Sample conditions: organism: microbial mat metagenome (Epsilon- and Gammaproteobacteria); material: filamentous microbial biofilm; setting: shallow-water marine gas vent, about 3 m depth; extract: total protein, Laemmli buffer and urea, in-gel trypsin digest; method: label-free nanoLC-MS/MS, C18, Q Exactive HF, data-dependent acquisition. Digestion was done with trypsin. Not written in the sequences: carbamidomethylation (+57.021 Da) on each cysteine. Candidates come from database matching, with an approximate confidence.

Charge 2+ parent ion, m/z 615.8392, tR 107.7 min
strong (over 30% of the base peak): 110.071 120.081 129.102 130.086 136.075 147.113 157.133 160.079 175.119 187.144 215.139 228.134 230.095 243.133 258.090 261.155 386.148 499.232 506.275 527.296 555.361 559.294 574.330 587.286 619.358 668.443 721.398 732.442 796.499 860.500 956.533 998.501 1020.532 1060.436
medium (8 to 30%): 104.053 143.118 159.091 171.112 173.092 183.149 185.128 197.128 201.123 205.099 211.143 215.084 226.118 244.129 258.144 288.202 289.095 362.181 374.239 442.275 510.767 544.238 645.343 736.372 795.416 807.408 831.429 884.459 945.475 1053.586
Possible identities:
1. IPCQLILM[+15.9949]AR (99%)
Molecular formula: C53H95N15O14S2
Explained intensity: 35%
Bond coverage: 7 of 9
Measured neutral mass: 1229.664 Da
Residues the ladder does not order: L7-A9
Annotation: 104.053 imm. M; 175.119 y1+; 183.149 a2+; 211.143 b2+; 386.148 int. PCQ; 442.275 y4-CH4SO+; 499.232 b4+; 506.275 y4+; 510.767 y8++; 527.296 y9-CH4SO++; 555.361 y5-CH4SO+; 559.294 y9++; 619.358 y5+; 668.443 y6-CH4SO+; 732.442 y6+; 796.499 y7-CH4SO+; 860.500 y7+; 956.533 y8-CH4SO+; 1020.532 y8+; 1053.586 y9-CH4SO+